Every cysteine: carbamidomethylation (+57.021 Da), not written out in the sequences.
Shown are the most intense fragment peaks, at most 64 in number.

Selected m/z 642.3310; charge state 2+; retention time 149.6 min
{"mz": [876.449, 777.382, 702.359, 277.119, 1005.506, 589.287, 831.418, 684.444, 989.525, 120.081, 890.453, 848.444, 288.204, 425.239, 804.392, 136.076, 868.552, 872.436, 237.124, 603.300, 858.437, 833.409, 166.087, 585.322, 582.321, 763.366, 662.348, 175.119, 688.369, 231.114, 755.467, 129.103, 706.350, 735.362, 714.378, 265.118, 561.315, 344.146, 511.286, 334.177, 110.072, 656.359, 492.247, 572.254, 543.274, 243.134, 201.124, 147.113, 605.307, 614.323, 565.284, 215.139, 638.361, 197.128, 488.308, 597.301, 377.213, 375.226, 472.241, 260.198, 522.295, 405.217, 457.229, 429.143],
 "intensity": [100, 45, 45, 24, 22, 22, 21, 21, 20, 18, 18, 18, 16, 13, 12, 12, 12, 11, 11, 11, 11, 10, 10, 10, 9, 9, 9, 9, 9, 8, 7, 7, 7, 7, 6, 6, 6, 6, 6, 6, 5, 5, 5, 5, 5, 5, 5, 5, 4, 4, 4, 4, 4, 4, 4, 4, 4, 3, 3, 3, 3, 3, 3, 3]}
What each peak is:
ion	m/z
y(1) +F	166.09
b(3) +LGY	334.18
b(4) +A	405.22
b(6) +KE	662.35
b(7) +D	777.38
b(8) +V	876.45
b(9) +L	989.53
y(2)-H2O	277.12
b(8)-H2O	858.44
EDV internal	344.15
EDVL internal	457.23
KEDV internal	472.24
YAKE internal	492.25
immonium F	120.08
immonium Y	136.08
ID: LGYAKEDVLEF
Confidence: 0.99
Competing matches: none in contention
Formula: C60H90N12O19 | Calculated monoisotopic mass: 1282.6445 Da | Precursor mass error: +2.3 ppm | Cleavages seen: 7 of 10 | Protein match: NADH-cytochrome b5 reductase (BN1205_071810, B9PLM9) | Species: Toxoplasma gondii
Probably mixed in: QSTVLAPVIDLK, charge 2, m/z 642.38; its peaks: y(1) 147.11, y(2) 260.20, y(3) 375.23, y(4) 488.31, y(7) 755.47, y(8) 868.55

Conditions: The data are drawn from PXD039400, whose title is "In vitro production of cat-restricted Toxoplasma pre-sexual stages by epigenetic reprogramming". The study covers Homo sapiens and Toxoplasma gondii RH. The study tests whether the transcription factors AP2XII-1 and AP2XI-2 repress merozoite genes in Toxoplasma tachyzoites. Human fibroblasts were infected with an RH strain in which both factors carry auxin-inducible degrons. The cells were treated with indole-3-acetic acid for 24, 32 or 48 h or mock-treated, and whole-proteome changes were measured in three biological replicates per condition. Cleavage enzyme: trypsin. The measurements were made on Q Exactive HF.